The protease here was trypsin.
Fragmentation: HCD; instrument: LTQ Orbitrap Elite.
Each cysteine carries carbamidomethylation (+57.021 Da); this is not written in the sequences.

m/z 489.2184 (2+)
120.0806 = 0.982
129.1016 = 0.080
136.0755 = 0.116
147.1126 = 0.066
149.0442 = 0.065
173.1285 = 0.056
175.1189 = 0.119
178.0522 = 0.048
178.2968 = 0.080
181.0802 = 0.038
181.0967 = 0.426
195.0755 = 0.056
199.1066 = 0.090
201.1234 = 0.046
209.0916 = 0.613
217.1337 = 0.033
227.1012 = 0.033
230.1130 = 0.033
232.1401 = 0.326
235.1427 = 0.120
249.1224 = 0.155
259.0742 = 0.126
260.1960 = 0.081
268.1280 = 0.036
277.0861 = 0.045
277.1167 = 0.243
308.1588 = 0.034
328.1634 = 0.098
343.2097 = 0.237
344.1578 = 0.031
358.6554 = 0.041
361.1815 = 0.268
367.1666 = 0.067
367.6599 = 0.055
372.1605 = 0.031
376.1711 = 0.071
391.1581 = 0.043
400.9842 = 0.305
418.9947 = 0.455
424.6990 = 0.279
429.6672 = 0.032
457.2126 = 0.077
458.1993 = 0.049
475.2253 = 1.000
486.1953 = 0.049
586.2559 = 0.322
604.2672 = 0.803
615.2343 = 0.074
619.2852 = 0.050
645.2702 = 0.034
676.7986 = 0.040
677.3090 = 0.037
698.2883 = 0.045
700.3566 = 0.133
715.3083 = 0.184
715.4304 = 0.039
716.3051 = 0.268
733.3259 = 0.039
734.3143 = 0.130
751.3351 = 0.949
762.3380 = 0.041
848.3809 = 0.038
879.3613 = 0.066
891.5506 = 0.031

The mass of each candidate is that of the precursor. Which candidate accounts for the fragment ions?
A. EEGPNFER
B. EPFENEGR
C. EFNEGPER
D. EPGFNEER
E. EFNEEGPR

B, sequence EPFENEGR. Looking at matched b and y ions, we get 3 for A, 10 for B, 5 for C, 6 for D and 5 for E.

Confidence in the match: 0.99
Interpreted peaks: 120.0806 imm(F), 175.1189 y_1, 199.1066 a_2, 209.0916 b_2-H2O, 227.1012 b_2, 232.1401 y_2, 249.1224 int FE-CO, 277.1167 int FE, 344.1578 y_3-NH3, 361.1815 y_3, 367.1666 y_6-H2O^2, 367.6599 y_6-NH3^2, 376.1711 y_6^2, 391.1581 int FEN, 424.6990 y_7^2, 457.2126 y_4-H2O, 458.1993 y_4-NH3, 475.2253 y_4, 586.2559 y_5-H2O, 604.2672 y_5, 733.3259 y_6-H2O, 734.3143 y_6-NH3, 751.3351 y_6, 848.3809 y_7